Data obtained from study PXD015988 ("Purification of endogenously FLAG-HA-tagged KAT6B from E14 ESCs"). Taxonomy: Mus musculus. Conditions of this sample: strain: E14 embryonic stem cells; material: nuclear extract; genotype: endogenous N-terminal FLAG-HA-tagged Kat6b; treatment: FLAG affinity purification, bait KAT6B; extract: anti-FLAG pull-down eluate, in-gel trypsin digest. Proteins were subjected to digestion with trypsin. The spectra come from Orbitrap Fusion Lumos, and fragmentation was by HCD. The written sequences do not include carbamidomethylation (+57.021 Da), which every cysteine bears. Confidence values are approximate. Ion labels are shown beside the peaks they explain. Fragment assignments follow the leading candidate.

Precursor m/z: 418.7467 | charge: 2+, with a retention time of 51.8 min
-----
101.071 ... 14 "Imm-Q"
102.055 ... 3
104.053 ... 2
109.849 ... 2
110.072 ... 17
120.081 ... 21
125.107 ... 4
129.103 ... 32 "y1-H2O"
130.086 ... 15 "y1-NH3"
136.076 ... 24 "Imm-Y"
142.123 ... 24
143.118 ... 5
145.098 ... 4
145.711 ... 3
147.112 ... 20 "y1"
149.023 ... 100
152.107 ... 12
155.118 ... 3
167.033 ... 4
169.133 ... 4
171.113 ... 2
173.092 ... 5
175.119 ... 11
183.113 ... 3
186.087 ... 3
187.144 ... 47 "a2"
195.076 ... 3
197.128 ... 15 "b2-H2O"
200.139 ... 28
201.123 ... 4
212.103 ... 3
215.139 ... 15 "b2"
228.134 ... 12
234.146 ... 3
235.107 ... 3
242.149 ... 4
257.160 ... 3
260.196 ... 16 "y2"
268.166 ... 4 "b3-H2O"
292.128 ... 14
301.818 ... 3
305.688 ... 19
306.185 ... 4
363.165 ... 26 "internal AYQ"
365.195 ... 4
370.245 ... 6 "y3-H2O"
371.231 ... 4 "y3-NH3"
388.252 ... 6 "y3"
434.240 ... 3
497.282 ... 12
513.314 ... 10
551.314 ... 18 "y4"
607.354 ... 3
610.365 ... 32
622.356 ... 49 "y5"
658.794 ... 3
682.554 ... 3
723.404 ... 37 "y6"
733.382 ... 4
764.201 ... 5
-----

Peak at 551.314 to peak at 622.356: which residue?
A gap of 71.042 fits alanine (A), residue mass 71.037.

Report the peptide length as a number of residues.
The peptide is 7 residues long.

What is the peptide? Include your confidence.
1) LTAYQLK | 99%

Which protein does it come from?
Telomeric repeat-binding factor 1 (Terf1, P70371), residues 102 to 108.

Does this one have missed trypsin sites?
Missed sites: 0.

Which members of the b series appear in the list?
b2.